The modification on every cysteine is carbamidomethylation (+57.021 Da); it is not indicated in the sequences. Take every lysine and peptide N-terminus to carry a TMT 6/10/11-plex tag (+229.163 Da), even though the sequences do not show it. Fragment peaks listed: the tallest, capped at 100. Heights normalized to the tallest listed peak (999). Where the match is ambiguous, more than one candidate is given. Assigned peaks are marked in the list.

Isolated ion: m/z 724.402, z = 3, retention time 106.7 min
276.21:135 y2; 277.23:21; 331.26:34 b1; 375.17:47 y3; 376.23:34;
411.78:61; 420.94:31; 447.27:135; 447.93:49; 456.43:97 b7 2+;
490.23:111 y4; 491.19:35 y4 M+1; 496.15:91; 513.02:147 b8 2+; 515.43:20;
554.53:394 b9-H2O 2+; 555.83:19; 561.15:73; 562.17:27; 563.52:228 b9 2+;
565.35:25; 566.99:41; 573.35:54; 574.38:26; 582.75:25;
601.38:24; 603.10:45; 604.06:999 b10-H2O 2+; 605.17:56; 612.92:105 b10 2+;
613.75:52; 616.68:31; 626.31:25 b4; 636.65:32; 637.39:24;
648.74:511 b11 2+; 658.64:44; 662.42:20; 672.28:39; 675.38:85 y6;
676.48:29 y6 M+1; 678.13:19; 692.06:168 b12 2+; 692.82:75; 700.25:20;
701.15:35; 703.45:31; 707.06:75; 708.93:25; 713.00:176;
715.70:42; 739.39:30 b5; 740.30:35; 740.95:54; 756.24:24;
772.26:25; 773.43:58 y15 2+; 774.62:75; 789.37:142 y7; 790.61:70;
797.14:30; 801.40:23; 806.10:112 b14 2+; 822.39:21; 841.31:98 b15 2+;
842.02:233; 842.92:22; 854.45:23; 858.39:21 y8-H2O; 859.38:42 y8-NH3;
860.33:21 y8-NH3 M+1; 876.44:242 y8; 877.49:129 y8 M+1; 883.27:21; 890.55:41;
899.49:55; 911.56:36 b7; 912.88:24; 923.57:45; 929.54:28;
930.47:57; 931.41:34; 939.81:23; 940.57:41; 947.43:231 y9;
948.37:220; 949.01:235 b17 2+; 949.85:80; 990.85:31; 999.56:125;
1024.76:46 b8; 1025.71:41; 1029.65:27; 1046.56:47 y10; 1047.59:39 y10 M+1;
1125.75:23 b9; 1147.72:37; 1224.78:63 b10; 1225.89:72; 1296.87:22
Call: TPPTITAITVASNNADVTR
Confidence: very strong
Calculated monoisotopic mass: 2170.1797 Da; Share of listed intensity explained: 59%; Bonds covered: 14 of 18; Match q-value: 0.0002; Protein's organism: Paratrimastix pyriformis; Measured neutral mass: 2170.184 Da

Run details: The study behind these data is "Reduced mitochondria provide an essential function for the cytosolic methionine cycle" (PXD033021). Sample: Paratrimastix pyriformis. The sample: material: cells; tmt channels: differential centrifugation subcellular fractions (LOPIT). Proteolytic enzyme: trypsin. The spectra come from Orbitrap Fusion, and fragmentation was by CID. Expect fragment mass errors of up to 0.5 m/z.